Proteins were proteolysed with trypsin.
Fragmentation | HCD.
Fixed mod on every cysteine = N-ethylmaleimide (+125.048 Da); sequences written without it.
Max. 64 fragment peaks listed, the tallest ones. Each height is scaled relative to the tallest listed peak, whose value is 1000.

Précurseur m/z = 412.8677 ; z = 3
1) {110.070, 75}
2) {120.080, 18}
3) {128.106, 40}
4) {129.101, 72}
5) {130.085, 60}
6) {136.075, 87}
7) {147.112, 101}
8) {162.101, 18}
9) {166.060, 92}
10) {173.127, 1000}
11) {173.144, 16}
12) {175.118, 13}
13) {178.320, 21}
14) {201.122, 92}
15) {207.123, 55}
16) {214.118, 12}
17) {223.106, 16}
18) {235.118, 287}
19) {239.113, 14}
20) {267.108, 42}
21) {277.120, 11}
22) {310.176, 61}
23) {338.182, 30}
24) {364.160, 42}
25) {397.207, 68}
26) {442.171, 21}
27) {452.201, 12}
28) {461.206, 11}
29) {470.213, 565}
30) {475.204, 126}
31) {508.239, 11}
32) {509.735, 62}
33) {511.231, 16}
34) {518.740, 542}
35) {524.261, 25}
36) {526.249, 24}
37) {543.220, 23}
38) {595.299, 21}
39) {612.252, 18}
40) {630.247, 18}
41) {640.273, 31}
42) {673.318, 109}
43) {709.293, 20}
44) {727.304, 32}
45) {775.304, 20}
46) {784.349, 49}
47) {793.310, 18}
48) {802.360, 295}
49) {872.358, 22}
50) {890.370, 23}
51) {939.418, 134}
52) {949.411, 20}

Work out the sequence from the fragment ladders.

In neutral form, the 3+ precursor at m/z 412.8677 has a mass of 1235.581 Da.

y-ion ladder, read starting at the C-terminus, from H2O plus a proton (19.018):
y1 147.112: +128.094 = K
y2 310.176: +163.064 = Y
y3 397.207: +87.031 = S
y4 526.249: +129.042 = E
y5 673.318: +147.069 = F
y6 802.360: +129.042 = E
y7 939.418: +137.058 = H
Last y ion to MH+: 297.17 = an open gap

Result: [297.17]HEFESYK, incomplete where a mass is shown.

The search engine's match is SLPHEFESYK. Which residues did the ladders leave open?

297.17 = SLP (calculated 297.169)
Calculated mass 1235.582 Da; observed 1235.581 Da.

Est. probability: 99%
Explained peaks:
147.112	y1 +K
310.176	y2 +Y
397.207	y3 +S
526.249	y4 +E
673.318	y5 +F
802.360	y6 +E
939.418	y7 +H
470.213	y7 2+
518.740	y8 2+ +P
201.122	b2 +SL
129.101	y1-H2O
130.085	y1-NH3
508.239	y4-H2O
784.349	y6-H2O
461.206	y7-H2O 2+
509.735	y8-H2O 2+
173.127	a2
207.123	internal PH-CO
235.118	internal PH
239.113	internal HE-CO
267.108	internal HE
277.120	internal EF
364.160	internal PHE
511.231	internal PHEF
543.220	internal HEFE
640.273	internal PHEFE
727.304	internal PHEFES
110.070	imm H
120.080	imm F
136.075	imm Y